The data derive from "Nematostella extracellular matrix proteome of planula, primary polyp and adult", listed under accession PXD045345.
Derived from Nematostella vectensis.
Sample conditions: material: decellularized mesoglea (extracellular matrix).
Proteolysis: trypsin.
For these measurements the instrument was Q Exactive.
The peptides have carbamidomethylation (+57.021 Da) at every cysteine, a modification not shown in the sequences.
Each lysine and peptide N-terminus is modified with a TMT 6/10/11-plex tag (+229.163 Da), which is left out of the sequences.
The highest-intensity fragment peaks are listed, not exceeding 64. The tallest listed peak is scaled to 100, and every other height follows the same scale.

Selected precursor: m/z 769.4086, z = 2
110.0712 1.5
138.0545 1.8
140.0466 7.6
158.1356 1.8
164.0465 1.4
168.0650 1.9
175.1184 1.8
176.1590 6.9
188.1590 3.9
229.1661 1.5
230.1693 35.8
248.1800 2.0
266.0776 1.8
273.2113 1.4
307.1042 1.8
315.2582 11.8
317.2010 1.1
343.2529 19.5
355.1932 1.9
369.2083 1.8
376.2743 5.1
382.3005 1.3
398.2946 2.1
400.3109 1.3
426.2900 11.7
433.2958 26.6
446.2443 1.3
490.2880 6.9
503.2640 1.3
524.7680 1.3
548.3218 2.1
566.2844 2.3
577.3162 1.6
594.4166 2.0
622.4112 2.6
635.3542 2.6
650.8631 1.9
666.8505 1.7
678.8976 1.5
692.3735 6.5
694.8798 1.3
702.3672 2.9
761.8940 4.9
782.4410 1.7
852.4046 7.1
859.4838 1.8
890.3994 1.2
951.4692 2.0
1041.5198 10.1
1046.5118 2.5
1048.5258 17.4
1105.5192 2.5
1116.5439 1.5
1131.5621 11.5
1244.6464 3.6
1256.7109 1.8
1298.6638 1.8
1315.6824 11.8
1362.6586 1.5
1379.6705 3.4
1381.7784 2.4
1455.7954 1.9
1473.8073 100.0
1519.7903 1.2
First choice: LM(ox)PVCGSDGK
Certainty: secure, 99%
Close rivals: nothing close
Modified residues: oxidation on M2 | Precursor error: -1.3 ppm | Backbone bonds with an ion: 9 of 9 | Measured neutral mass: 1536.803 Da | Residues whose order the peaks leave open: none
Identified fragments: 230.17 [intact tag], 315.26 [a1], 343.25 [b1], 376.27 [y1], 426.29 [b2-CH4SO], 433.30 [y2], 490.29 [b2], 524.77 [y8++], 548.32 [y3], 622.41 [b4-CH4SO], 635.35 [y4], 692.37 [y5], 782.44 [b5-CH4SO], 852.40 [y6], 951.47 [y7], 1041.52 [b8-CH4SO], 1048.53 [y8], 1105.52 [b8], 1131.56 [y9-CH4SO]